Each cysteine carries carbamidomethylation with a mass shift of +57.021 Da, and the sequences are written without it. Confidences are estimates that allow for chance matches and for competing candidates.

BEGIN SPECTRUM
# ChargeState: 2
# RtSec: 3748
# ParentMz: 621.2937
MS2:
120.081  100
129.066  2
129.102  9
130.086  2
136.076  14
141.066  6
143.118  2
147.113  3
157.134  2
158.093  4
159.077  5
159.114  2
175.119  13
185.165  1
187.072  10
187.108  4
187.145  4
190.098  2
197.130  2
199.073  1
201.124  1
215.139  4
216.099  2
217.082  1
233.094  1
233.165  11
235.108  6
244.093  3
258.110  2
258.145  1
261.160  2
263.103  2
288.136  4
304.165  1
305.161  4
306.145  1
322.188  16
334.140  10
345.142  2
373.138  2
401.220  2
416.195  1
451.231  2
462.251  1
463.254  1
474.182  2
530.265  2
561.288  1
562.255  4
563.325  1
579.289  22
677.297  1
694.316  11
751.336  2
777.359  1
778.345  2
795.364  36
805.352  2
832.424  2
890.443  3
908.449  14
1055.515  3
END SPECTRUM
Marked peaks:
175.119 → y1
322.188 → y2
451.231 → y3
579.289 → y4
694.316 → y5
795.364 → y6
908.449 → y7
1055.515 → y8
187.072 → b2
334.140 → b3
158.093 → y1-NH3
305.161 → y2-NH3
677.297 → y5-NH3
777.359 → y6-H2O
778.345 → y6-NH3
890.443 → y7-H2O
530.265 → b5-H2O
159.077 → a2
306.145 → a3
187.145 → internal LT-CO
197.130 → internal LT-H2O
199.073 → internal TD-H2O
215.139 → internal LT
216.099 → internal DQ-CO
217.082 → internal TD
233.165 → internal FL-CO
235.108 → internal DF-CO
244.093 → internal DQ
258.110 → internal QE
261.160 → internal FL
263.103 → internal DF
345.142 → internal TDQ
373.138 → internal DQE
474.182 → internal TDQE
120.081 → Imm-F
Leading candidate: ADFLTDQEFR - very high, 99%
Modified residues: none
Elemental formula: C55H80N14O19
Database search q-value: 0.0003
Neutral mass: 1240.573 Da

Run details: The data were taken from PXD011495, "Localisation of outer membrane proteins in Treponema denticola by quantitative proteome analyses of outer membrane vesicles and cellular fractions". The sample under study is from Treponema denticola ATCC 35405. Sample conditions: strain: ATCC 35405. Enzyme: trypsin. Fragmentation was carried out by HCD, with Q Exactive as the instrument.